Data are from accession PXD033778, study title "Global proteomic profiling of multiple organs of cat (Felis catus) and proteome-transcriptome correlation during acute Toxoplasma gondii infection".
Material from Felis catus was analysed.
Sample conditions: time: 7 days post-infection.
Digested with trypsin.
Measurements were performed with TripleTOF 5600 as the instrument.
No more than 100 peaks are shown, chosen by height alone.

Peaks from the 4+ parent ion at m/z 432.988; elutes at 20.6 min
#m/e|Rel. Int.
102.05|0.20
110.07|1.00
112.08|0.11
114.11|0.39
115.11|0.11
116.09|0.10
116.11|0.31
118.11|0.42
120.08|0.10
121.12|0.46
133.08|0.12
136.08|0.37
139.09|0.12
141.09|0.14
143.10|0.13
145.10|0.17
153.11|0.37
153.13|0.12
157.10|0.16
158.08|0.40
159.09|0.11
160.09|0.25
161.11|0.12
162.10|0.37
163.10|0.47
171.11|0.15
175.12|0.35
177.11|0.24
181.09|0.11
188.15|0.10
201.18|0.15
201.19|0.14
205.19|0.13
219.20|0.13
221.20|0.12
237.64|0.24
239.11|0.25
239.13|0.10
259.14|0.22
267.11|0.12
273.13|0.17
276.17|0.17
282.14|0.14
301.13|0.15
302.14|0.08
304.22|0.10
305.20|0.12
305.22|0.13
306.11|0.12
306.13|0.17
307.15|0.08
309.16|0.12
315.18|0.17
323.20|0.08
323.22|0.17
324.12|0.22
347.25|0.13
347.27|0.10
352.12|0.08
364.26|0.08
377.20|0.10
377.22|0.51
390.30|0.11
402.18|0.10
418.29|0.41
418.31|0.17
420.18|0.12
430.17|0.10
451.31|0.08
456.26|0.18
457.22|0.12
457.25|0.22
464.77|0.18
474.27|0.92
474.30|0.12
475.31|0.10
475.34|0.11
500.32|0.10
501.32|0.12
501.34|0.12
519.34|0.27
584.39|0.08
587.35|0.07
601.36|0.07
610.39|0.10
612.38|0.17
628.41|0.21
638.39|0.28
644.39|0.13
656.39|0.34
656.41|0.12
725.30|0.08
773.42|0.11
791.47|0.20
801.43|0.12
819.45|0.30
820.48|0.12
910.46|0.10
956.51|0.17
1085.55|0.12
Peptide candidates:
1) [+304.2054]-LTHYHEGLPTTR [99%]
Mods: an iTRAQ 8-plex tag on the N-terminus; Chemical formula: C70[13C]7H121N22[15N]O22; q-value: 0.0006; Measured neutral mass: 1727.923 Da; Order not shown by the fragments: none
Peak identities: 110.07 -> imm(H), 114.11 -> reporter ion, 115.11 -> reporter ion, 116.11 -> reporter ion, 118.11 -> reporter ion, 121.12 -> reporter ion, 136.08 -> imm(Y), 175.12 -> y1, 237.64 -> y4^2+, 259.14 -> y2-NH3, 377.22 -> y3, 390.30 -> a1, 418.29 -> b1, 430.17 -> int(YHE), 456.26 -> y4-H2O, 457.25 -> y4-NH3, 474.27 -> y4, 501.34 -> b2-H2O, 519.34 -> b2, 587.35 -> y5, 628.41 -> a3, 638.39 -> b3-H2O, 656.41 -> b3, 773.42 -> y7, 791.47 -> a4, 819.45 -> b4, 910.46 -> y8, 956.51 -> b5, 1085.55 -> b6